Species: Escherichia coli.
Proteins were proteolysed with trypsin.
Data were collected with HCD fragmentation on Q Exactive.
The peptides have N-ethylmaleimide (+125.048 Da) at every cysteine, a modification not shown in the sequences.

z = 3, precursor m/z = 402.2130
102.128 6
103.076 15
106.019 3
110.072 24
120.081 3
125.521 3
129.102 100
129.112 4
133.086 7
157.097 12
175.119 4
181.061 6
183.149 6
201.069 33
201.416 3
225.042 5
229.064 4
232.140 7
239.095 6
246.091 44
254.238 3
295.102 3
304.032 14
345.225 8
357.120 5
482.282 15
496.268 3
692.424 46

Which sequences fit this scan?
GVCQPLHLGR
Match confidence: 99%

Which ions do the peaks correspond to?
| m/z | ion |
|---|---|
| 110.07 | imm H |
| 129.10 | a2 |
| 129.11 | imm R |
| 157.10 | b2 |
| 175.12 | y1 |
| 232.14 | y2 |
| 345.23 | y3 |
| 357.12 | int CQ |
| 482.28 | y4 |
| 692.42 | y6 |

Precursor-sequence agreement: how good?
The error is -0.9 ppm relative to the theoretical m/z of 402.2134.